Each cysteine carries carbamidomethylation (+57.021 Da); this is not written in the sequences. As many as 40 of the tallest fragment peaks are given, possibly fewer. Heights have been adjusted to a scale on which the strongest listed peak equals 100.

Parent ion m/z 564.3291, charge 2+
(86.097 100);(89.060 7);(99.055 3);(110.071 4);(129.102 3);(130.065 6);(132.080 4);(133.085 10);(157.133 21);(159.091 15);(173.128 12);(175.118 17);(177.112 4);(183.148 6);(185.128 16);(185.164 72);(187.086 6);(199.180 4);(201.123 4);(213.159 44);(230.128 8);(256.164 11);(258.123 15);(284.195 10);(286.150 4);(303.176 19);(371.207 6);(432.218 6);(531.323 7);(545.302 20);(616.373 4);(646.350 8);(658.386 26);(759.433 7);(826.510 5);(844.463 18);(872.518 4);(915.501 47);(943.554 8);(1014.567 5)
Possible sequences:
  IVAWLLEQR 99%
PTMs: none
Elemental formula: C53H86N14O13
Calculated monoisotopic mass: 1126.6499 Da
Mass error: -5.5 ppm
Backbone bonds with an ion: 8 of 8
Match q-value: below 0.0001
Taxon: Nitrospira moscoviensis
Measured neutral mass: 1126.644 Da
Fragment annotation:
ion	m/z
immonium L/I	86.097
immonium W	159.091
y1+	175.118
a2+	185.164
b2+	213.159
internal AW-CO	230.128
internal AW	258.123
b3+	284.195
y2-NH3+	286.150
y2+	303.176
internal AWL	371.207
y3+	432.218
y4+	545.302
y5+	658.386
y6+	844.463
y7+	915.501
y8+	1014.567

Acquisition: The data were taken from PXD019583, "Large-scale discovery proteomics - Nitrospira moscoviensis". Sample from Nitrospira moscoviensis. The sample: run type: fraction series; strain: M-1; genome: NZ_CP011801.1; material: cells; medium: NOB mineral salts medium with nitrite; setting: membrane bioreactor, steady state; extract: soluble protein fraction, high pH reversed-phase fractionated; fraction: high pH fraction 8. Proteolytic enzyme: trypsin. Run on Q Exactive.